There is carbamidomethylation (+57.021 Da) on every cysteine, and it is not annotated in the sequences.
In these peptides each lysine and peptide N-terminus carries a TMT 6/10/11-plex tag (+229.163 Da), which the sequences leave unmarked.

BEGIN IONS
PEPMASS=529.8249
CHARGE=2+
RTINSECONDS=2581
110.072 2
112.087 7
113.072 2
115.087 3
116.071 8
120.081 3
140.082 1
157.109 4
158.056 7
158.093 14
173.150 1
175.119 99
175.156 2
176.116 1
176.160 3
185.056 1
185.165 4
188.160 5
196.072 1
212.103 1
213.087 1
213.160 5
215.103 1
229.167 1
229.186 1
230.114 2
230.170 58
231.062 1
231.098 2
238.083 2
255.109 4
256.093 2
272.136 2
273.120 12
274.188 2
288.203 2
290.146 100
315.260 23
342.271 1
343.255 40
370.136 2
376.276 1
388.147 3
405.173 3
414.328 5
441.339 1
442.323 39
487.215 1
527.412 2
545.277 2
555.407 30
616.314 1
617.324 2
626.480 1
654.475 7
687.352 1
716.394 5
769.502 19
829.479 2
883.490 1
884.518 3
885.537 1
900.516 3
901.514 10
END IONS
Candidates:
#1 IVLVDDR (confident, 99%)
Mods: only the fixed ones | Chemical formula: C44[13C]4H84N11[15N]O14 | Monoisotopic mass: 1057.6334 Da | Mass error: +1.7 ppm | Backbone bonds with an ion: 6 of 6 | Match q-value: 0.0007 | Protein match: Phosphoribosylformylglycinamidine synthase (Pfas, Q5SUR0) | Position in protein: 598-604 | Protein's organism: Mus musculus | Order not shown by the fragments: none
Peaks accounted for: 112.087 = imm R-NH3, 157.109 = y1-H2O, 158.093 = y1-NH3, 175.119 = y1, 185.165 = int VL-CO, 213.160 = int VL, 215.103 = int VD, 230.170 = cleaved tag, 231.062 = int DD, 272.136 = y2-H2O, 273.120 = y2-NH3, 290.146 = y2, 315.260 = a1, 343.255 = b1, 388.147 = y3-NH3, 405.173 = y3, 414.328 = a2, 442.323 = b2, 487.215 = y4-NH3, 527.412 = a3, 555.407 = b3, 617.324 = y5, 626.480 = a4, 654.475 = b4, 716.394 = y6, 769.502 = b5

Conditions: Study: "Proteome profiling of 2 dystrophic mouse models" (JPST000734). The sample originates from Mus musculus. Proteome profiling of tibialis anterior muscle from wild-type C57BL/6 mice and two dystrophin-deficient Duchenne muscular dystrophy models (mdx and mdx52) at three ages, with three mice per group. Each age was analysed as one TMT10 set containing all three genotypes, then fractionated by peptide isoelectric focusing. The sample: strain: C57BL/6 background; material: tibialis anterior muscle; health: mixed: healthy and Duchenne muscular dystrophy models; time: 16 weeks of age; multiplexed genotypes: wild type, mdx, mdx52 (3 mice each); fraction: IEF fraction 30. Cleaved with trypsin. Fragment spectra were generated by HCD and measured on Q Exactive.